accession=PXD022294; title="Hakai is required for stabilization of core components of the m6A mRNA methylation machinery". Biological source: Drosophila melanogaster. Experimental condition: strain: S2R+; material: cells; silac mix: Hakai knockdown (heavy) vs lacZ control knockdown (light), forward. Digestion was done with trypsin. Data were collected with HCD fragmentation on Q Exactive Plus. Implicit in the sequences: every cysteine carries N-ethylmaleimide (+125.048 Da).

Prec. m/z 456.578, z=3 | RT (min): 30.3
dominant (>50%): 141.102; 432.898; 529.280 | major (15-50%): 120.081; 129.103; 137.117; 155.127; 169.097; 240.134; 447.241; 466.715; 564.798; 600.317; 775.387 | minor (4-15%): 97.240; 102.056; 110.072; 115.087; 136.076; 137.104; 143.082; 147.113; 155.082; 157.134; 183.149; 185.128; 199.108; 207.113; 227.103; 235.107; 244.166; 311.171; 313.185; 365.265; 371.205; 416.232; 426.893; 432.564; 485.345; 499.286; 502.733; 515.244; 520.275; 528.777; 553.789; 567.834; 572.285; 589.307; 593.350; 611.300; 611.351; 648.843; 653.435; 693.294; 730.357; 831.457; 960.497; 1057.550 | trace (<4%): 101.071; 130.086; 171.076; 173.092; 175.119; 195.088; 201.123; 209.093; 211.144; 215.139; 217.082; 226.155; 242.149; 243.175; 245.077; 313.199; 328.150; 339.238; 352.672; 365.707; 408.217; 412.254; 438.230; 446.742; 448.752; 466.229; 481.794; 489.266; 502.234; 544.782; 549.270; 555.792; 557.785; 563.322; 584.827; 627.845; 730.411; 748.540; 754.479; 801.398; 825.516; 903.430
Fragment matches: 155.127 (y1); 365.265 (y3); 593.350 (y5); 730.411 (y6); 365.707 (y6^2+); 831.457 (y7); 416.232 (y7^2+); 960.497 (y8); 1057.550 (y9); 529.280 (y9^2+); 564.798 (y10^2+); 600.317 (y11^2+); 648.843 (y12^2+); 432.898 (y12^3+); 169.097 (b2); 240.134 (b3); 311.171 (b4); 502.234 (b10^2+); 137.117 (y1-H2O); 520.275 (y9-H2O^2+); 555.792 (y10-H2O^2+); 141.102 (a2); 115.087 (int AA-CO); 143.082 (int AA); 183.149 (int PL-CO); 199.108 (int PE-CO); 209.093 (int PE-H2O); 211.144 (int PL); 227.103 (int PE); 328.150 (int PET); 466.229 (int PAAPE); 693.294 (int PETHNN); 102.056 (imm(E)); 110.072 (imm(H)); 502.733 (b10^2+ iso1)
Candidates: {"APAAPETHNNPLK[Label:13C(6)15N(2)]": 0.99}
PTMs: a heavy SILAC label on K13 | Chemical formula: C53[13C]6H94N16[15N]2O19 | Matched intensity: 59% | Bonds covered: 10 of 12 | Protein match: Cell division cycle protein 20 homolog (fzy, Q6NR32) | Organism: Drosophila melanogaster | Residues whose order the peaks leave open: P11-L12